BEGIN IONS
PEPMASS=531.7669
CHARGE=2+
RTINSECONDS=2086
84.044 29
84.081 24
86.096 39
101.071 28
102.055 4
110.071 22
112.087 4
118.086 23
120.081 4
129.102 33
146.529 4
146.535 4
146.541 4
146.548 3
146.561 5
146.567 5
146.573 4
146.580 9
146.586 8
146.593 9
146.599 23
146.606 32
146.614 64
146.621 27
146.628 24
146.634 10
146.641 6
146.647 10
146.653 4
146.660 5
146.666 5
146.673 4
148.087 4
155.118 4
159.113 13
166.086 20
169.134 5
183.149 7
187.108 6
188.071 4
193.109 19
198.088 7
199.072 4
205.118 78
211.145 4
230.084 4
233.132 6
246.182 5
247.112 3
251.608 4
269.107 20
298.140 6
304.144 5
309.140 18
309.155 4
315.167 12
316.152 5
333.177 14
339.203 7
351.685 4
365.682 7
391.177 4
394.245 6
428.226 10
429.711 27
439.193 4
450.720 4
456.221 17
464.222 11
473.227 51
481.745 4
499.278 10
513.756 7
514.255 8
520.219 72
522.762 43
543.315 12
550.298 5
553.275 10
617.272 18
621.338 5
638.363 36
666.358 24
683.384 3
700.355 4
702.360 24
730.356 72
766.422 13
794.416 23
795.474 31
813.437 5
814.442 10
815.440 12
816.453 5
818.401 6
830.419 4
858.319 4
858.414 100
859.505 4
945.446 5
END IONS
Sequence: RM[+15.9949]SEPLQSV (99%)
Modifications: oxidation on M2
Chemical formula: C43H75N13O16S
Theoretical neutral mass: 1061.5175 Da
Error: +1.6 ppm
Intensity explained: 54%
Cleavages seen: 7 of 8
Source protein: NFATC2-interacting protein (NFATC2IP, Q8NCF5)
Position in protein: 281-289
Protein's organism: Homo sapiens
Neutral mass: 1061.519 Da
Order not shown by the fragments: R1-M2
Ions assigned: 84.044 imm E-H2O, 86.096 imm L/I, 101.071 imm Q, 102.055 imm E, 112.087 imm R-NH3, 118.086 y1, 183.149 int. PL-CO, 187.108 y2-H2O, 205.118 y2, 211.145 int. PL, 251.608 b4-H2O(2+), 304.144 b2, 309.140 b5(2+), 315.167 y3-H2O, 316.152 y3-NH3, 333.177 y3, 339.203 int. PLQ, 365.682 b6(2+), 391.177 b3, 429.711 b7(2+), 456.221 b4-CH4SO, 464.222 b8-H2O(2+), 473.227 b8(2+), 520.219 b4, 522.762 precursor-H2O(2+), 543.315 y5, 553.275 b5-CH4SO, 617.272 b5, 666.358 b6-CH4SO, 702.360 a6, 730.356 b6, 794.416 b7-CH4SO, 830.419 a7, 858.414 b7, 945.446 b8

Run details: Taxon: Homo sapiens. Recorded for this sample: run type: fraction series; strain: SK-N-MC expressing HLA-A*02:01; material: cells; health: Ewing sarcoma; treatment: interferon gamma; dose: 100 IU/mL; time: 24 h; extract: HLA class I peptides (bb7.2 immunoprecipitation); fraction: 6. Digestion protocol: none (no protease). Which instrument and fragmentation? Orbitrap Fusion and HCD.